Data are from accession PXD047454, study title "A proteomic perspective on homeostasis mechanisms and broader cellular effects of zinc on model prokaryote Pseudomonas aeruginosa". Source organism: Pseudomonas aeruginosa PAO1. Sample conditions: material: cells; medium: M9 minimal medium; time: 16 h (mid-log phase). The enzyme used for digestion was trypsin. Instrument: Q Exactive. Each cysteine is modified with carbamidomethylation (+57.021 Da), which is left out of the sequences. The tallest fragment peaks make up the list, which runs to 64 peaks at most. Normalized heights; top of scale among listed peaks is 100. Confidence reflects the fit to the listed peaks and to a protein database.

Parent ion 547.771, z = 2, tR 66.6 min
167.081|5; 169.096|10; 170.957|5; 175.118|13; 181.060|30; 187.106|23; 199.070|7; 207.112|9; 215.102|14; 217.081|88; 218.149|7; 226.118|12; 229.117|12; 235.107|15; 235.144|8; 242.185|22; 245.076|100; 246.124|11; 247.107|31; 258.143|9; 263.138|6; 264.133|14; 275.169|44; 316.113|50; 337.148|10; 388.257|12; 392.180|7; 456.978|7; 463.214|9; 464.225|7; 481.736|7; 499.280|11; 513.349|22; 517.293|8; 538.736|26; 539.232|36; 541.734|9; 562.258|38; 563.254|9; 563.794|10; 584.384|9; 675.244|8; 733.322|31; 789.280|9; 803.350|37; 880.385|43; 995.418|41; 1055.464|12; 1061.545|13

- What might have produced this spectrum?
  DEAYVEIKQ (prob. 98%)

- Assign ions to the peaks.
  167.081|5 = ?; 169.096|10 = ?; 170.957|5 = ?; 175.118|13 = ?; 181.060|30 = ?; 187.106|23 = ?; 199.070|7 = ?; 207.112|9 = ?; 215.102|14 = ?; 217.081|88 = a2; 218.149|7 = ?; 226.118|12 = ?; 229.117|12 = ?; 235.107|15 = ?; 235.144|8 = ?; 242.185|22 = ?; 245.076|100 = b2; 246.124|11 = ?; 247.107|31 = ?; 258.143|9 = y2-NH3; 263.138|6 = ?; 264.133|14 = ?; 275.169|44 = y2; 316.113|50 = b3; 337.148|10 = ?; 388.257|12 = y3; 392.180|7 = int. YVE; 456.978|7 = ?; 463.214|9 = int. EAYV; 464.225|7 = ?; 481.736|7 = y8-NH3 2+; 499.280|11 = y4-H2O; 513.349|22 = ?; 517.293|8 = y4; 538.736|26 = ?; 539.232|36 = ?; 541.734|9 = ?; 562.258|38 = ?; 563.254|9 = ?; 563.794|10 = ?; 584.384|9 = ?; 675.244|8 = ?; 733.322|31 = ?; 789.280|9 = ?; 803.350|37 = ?; 880.385|43 = ?; 995.418|41 = ?; 1055.464|12 = ?; 1061.545|13 = ?

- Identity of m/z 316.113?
  The ion observed at m/z 316.113 is b3. It represents the first 3 residues (DEA), charge 1+.

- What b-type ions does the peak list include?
  b2 and b3.